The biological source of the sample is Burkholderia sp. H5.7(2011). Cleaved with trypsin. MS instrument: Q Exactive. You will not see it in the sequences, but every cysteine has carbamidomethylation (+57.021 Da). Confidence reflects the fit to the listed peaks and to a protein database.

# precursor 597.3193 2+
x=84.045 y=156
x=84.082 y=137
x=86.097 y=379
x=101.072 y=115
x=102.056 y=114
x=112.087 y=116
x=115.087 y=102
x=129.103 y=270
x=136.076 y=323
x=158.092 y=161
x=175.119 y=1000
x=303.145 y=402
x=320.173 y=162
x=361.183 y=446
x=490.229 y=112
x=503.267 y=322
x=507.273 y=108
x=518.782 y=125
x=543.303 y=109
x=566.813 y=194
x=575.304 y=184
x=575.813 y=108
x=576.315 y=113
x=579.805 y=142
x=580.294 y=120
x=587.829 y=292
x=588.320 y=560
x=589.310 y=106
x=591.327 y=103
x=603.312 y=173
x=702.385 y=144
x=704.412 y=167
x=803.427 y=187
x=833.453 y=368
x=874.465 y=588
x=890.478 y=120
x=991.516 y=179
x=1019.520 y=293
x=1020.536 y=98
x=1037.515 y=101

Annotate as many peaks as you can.
- Imm-E-H2O, 84.045
- Imm-L/I, 86.097
- Imm-E, 102.056
- Imm-R-NH3, 112.087
- Imm-Y, 136.076
- y1-NH3, 158.092
- y1, 175.119
- b2-NH3, 303.145
- b2, 320.173
- y3, 361.183
- y4, 490.229
- y9-NH3²⁺, 507.273
- precursor-H2O²⁺, 588.320
- b5, 591.327
- y5, 603.312
- y6, 702.385
- b6, 704.412
- y7, 803.427
- b7, 833.453
- y8, 874.465
- b8, 890.478
- b9, 1019.520

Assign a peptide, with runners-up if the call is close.
YRATVIEGER - 0.99